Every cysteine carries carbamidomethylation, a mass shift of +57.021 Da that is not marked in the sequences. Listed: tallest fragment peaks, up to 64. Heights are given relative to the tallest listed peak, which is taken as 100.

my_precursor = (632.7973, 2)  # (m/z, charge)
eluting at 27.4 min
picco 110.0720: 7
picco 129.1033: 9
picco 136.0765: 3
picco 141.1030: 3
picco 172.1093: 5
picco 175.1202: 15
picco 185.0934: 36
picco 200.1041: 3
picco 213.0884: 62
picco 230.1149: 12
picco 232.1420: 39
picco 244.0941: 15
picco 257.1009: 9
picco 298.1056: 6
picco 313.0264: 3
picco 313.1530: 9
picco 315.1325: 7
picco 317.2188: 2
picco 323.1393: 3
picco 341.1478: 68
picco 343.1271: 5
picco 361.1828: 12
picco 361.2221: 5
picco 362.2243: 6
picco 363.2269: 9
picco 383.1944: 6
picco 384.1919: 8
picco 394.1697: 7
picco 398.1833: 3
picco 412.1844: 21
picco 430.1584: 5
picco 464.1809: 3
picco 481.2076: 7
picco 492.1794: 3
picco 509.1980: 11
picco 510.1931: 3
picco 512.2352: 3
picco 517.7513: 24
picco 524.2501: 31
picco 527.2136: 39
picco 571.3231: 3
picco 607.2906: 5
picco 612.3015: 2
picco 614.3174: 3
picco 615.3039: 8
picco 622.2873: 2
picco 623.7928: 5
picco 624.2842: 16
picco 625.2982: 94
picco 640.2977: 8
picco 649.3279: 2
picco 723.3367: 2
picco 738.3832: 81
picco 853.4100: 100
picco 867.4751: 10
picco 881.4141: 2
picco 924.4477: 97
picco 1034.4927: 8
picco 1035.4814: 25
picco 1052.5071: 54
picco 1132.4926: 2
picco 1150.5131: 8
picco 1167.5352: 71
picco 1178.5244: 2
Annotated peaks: 175.1202 = y1; 232.1420 = y2; 361.1828 = y3; 524.2501 = y4; 625.2982 = y5; 313.1530 = y5^2+; 738.3832 = y6; 853.4100 = y7; 924.4477 = y8; 1052.5071 = y9; 1167.5352 = y10; 213.0884 = b2; 341.1478 = b3; 412.1844 = b4; 527.2136 = b5; 640.2977 = b6; 607.2906 = y5-H2O; 1034.4927 = y9-H2O; 1035.4814 = y9-NH3; 517.7513 = y9-H2O^2+; 1150.5131 = y10-NH3; 323.1393 = b3-H2O; 509.1980 = b5-H2O; 622.2873 = b6-H2O; 723.3367 = b7-H2O; 185.0934 = a2; 384.1919 = a4; 612.3015 = a6; 623.7928 = parent-H2O^2+; 624.2842 = parent-NH3^2+; 172.1093 = internal QA-CO; 200.1041 = internal QA; 244.0941 = internal DQ; 315.1325 = internal DQA; 430.1584 = internal DQAD; 136.0765 = imm(Y)
Proposed peptides:
1. PDQADITYEGR 99%
Modified residues: none
Matched intensity: 87%
Taxon: Homo sapiens
Precursor neutral mass: 1263.580 Da

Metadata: The sample was taken from Homo sapiens. How were the ions fragmented? By HCD.